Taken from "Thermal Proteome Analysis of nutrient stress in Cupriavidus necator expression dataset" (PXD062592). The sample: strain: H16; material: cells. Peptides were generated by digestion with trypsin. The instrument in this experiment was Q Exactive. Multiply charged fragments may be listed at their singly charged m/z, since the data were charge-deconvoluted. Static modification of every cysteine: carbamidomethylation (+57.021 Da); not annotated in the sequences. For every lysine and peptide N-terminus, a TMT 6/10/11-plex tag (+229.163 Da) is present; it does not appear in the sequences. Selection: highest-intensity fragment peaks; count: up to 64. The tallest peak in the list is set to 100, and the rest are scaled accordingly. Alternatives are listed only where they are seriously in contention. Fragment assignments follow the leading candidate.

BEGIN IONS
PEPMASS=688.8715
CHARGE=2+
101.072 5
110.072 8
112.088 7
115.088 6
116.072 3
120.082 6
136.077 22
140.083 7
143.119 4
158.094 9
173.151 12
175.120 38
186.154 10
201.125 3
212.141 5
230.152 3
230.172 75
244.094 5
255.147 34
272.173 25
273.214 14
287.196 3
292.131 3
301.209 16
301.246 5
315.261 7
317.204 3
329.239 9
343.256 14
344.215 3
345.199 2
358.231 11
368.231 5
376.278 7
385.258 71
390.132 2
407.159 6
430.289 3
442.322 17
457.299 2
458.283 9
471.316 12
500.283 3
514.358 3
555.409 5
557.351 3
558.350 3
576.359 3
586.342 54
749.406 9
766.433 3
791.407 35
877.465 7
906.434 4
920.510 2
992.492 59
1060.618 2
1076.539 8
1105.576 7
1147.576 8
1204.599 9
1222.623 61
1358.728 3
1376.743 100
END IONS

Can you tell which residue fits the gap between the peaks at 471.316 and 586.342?
gap=115.026; residue=aspartate (D); residue mass=115.027

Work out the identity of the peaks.
parent 1376.743
whole tag 230.172
y3 385.258
b7 992.492
b4 586.342
y1 175.120
y6 791.407
y2-NH3 255.147
y2 272.173
imm Y 136.077
b1 301.209
a1 273.214
b3 471.316
b2 358.231
b5 749.406
y1-NH3 158.094
y9 1076.539
b8 1105.576
imm R-NH3 112.088
b6 877.465
int DYQ 407.159
int QD 244.094
y3-NH3 368.231
imm Q 101.072
y7 906.434
int YQ 292.131
a4 558.350
y4 500.283

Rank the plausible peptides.
AGLDYQDLPR
Probability correct: 99%

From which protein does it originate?
Pyruvate kinase (pyk1, Q0KE55), residues 105 to 114.